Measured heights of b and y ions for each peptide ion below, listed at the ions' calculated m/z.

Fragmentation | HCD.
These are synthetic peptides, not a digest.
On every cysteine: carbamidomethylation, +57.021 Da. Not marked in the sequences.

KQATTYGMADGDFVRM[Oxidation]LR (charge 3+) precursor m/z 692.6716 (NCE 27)
175.119;0.090[y1]  257.161;0.021[b2]  288.203;0.063[y2]  419.242;0.061[y6^2+]  505.266;0.075[y8^2+]  693.357;1.000[b6]
824.385;0.046[y14^2+]  874.908;0.043[y15^2+]  894.906;0.033[b16^2+]  910.427;0.179[y16^2+]  974.456;0.101[y17^2+]

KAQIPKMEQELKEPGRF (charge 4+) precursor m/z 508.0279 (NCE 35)
166.086;0.038[y1]  200.139;0.030[b2]  238.634;0.150[y4^2+]  322.187;0.015[y2]  328.198;0.065[b3]  367.203;0.050[y6^2+]
379.209;0.086[y3]  399.239;0.010[b7^2+]  423.745;0.041[y7^2+]  441.282;0.178[b4]  463.760;0.030[b8^2+]  476.262;1.000[y4]
488.267;0.010[y8^2+]  518.617;0.021[b13^3+]  527.789;0.017[b9^2+]  530.277;0.090[y13^3+]  538.335;0.028[b5]  552.296;0.029[y9^2+]
567.971;0.017[y14^3+]  592.311;0.040[b10^2+]  605.304;0.325[y5]  610.657;0.008[y15^3+]  616.817;0.061[y10^2+]  634.336;0.068[y16^3+]
648.853;0.032[b11^2+]  666.430;0.014[b6]  682.337;0.143[y11^2+]  712.900;0.015[b12^2+]  733.399;0.178[y6]  746.385;0.076[y12^2+]
794.911;0.211[y13^2+]  846.483;0.056[y7]  851.453;0.022[y14^2+]  926.513;0.012[b8]  975.526;0.026[y8]  1054.571;0.006[b9]
1103.584;0.020[y9]  1183.614;0.008[b10]  1232.627;0.012[y10]  1296.698;0.005[b11]  1363.667;0.011[y11]

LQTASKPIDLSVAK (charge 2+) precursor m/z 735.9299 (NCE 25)
147.113;0.197[y1]  218.150;0.247[y2]  242.150;0.555[b2]  317.218;0.050[y3]  343.198;0.192[b3]  404.250;0.122[y4]
414.235;0.112[b4]  501.267;0.088[b5]  517.334;0.353[y5]  564.835;0.089[y11^2+]  577.824;0.039[b11^2+]  615.359;0.854[y12^2+]
629.362;0.142[b6]  632.361;0.043[y6]  679.388;0.228[y13^2+]  842.498;1.000[y8]  954.525;0.303[b9]  970.593;0.164[y9]
1057.625;0.369[y10]  1067.609;0.036[b10]  1128.662;0.295[y11]  1154.642;0.078[b11]  1229.710;0.612[y12]  1253.710;0.109[b12]
1324.747;0.138[b13]

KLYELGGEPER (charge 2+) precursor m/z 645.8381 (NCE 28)
175.119;0.143[y1]  242.186;0.239[b2]  304.162;0.008[y2]  401.214;0.295[y3]  405.250;0.128[b3]  525.249;0.034[y9^2+]
530.257;0.033[y4]  534.292;0.123[b4]  581.791;0.013[y10^2+]  587.278;0.152[y5]  644.300;0.874[y6]  647.376;0.185[b5]
704.398;0.041[b6]  757.384;0.539[y7]  761.419;0.019[b7]  886.427;0.419[y8]  890.462;0.131[b8]  1049.490;1.000[y9]
1116.557;0.035[b10]  1162.574;0.411[y10]

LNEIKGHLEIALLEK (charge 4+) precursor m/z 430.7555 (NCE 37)
147.113;1.000[y1]  228.134;0.532[b2]  276.155;0.650[y2]  357.177;0.406[b3]  383.221;0.098[b10^3+]  389.239;0.912[y3]
396.722;0.219[b7^2+]  453.264;0.119[b8^2+]  502.324;0.424[y4]  517.785;0.746[b9^2+]  533.319;0.044[y9^2+]  573.361;0.373[y5]
625.877;0.099[y11^2+]  655.377;0.036[b6]  682.419;0.028[y12^2+]  686.445;0.167[y6]  792.436;0.408[b7]  815.487;0.149[y7]
905.520;0.036[b8]  928.571;0.078[y8]  1034.563;0.165[b9]

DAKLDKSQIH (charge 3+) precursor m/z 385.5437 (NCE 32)
156.077;1.000[y1]  187.071;0.058[b2]  242.629;0.029[y4^2+]  269.161;0.189[y2]  306.677;0.103[y5^2+]  315.166;0.032[b3]
364.190;0.108[y6^2+]  397.219;0.040[y3]  420.732;0.223[y7^2+]  428.250;0.113[b4]  484.251;0.281[y4]  484.780;0.138[y8^2+]
520.298;0.040[y9^2+]  543.277;0.063[b5]  612.346;0.082[y5]  727.373;0.112[y6]  840.457;0.046[y7]

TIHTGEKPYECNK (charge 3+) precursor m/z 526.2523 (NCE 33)
147.113;0.133[y1]  215.139;0.168[b2]  261.156;0.117[y2]  352.198;0.475[b3]  405.676;0.755[y6^2+]  421.186;0.159[y3]
453.246;0.129[b4]  469.724;0.108[y7^2+]  550.229;0.239[y4]  562.756;0.194[y9^2+]  613.280;1.000[y10^2+]  639.310;0.138[b6]
681.809;0.978[y11^2+]  713.292;0.402[y5]  767.405;0.090[b7]  810.345;0.875[y6]  1124.504;0.094[y9]  1225.552;0.065[y10]

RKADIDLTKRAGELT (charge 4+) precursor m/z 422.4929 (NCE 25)
120.066;0.604[y1]  233.150;0.048[y2]  236.137;0.080[b4^2+]  292.679;0.054[b5^2+]  350.193;0.147[b6^2+]  399.907;0.020[b10^3+]
406.235;0.021[y11^3+]  406.735;0.148[b7^2+]  442.593;0.014[b12^3+]  457.259;0.026[b8^2+]  471.267;0.100[b4]  485.607;0.928[b13^3+]
494.793;0.025[y9^2+]  521.306;0.024[b9^2+]  523.302;1.000[b14^3+]  552.306;0.042[y10^2+]  584.352;0.024[b5]  608.848;0.035[y11^2+]
699.378;0.108[b6]  727.907;0.232[b13^2+]  812.462;0.023[b7]

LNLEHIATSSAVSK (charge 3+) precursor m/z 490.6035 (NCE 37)
147.113;0.298[y1]  228.134;0.472[b2]  234.145;1.000[y2]  246.145;0.008[y5^2+]  333.213;0.310[y3]  341.218;0.031[b3]
404.250;0.170[y4]  470.261;0.019[b4]  491.282;0.227[y5]  500.775;0.332[y10^2+]  565.296;0.066[y11^2+]  578.314;0.269[y6]
607.320;0.331[b5]  621.838;0.053[y12^2+]  662.349;0.045[b13^2+]  678.859;0.072[y13^2+]  679.362;0.411[y7]  720.404;0.036[b6]
750.399;0.803[y8]  791.441;0.020[b7]  863.483;0.335[y9]  1000.542;0.110[y10]  1129.585;0.039[y11]

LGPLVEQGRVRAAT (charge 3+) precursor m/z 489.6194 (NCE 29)
120.066;0.008[y1]  171.113;0.097[b2]  191.103;0.001[y2]  268.166;0.061[b3]  365.720;0.009[y7^2+]  381.250;0.008[b4]
418.241;0.009[y4]  429.749;0.089[y8^2+]  480.318;0.005[b5]  494.270;0.259[y9^2+]  543.804;0.932[y10^2+]  600.346;0.668[y11^2+]
609.361;0.006[b6]  648.873;0.564[y12^2+]  677.383;1.000[y13^2+]

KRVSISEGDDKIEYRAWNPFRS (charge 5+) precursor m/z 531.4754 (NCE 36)
106.050;0.249[y1]  192.640;0.011[b3^2+]  236.156;0.029[b4^2+]  253.640;0.177[y4^2+]  262.151;0.033[y2]  285.203;0.050[b2]
292.698;0.067[b5^2+]  336.214;0.040[b6^2+]  384.272;0.034[b3]  400.735;0.052[b7^2+]  409.219;0.085[y3]  429.246;0.032[b8^2+]
471.304;0.125[b4]  486.759;0.208[b9^2+]  506.272;0.341[y4]  517.270;0.086[y8^2+]  522.944;0.095[y12^3+]  544.273;0.133[b10^2+]
561.286;0.242[y13^3+]  584.388;0.130[b5]  592.979;0.018[b15^3+]  598.802;0.585[y9^2+]  599.629;0.041[y14^3+]  608.320;0.079[b11^2+]
618.636;0.430[y15^3+]  620.315;0.112[y5]  661.650;0.239[y16^3+]  663.323;1.000[y10^2+]  671.420;0.046[b6]  690.661;0.499[y17^3+]
719.865;0.714[y11^2+]  783.912;0.108[y12^2+]  800.462;0.023[b7]  841.426;0.082[y13^2+]  842.423;0.027[y21^3+]  877.432;0.037[y7]
927.450;0.163[y15^2+]  972.511;0.022[b9]  1087.538;0.028[b10]

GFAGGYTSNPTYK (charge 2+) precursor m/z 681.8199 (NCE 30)
147.113;0.548[y1]  205.097;1.000[b2]  276.134;0.334[b3]  310.176;0.163[y2]  390.177;0.116[b5]  411.224;0.355[y3]
508.277;0.447[y4]  622.320;0.173[y5]  709.352;0.381[y6]  810.399;0.811[y7]  973.463;0.396[y8]  1030.484;0.345[y9]
1087.505;0.898[y10]  1158.543;0.295[y11]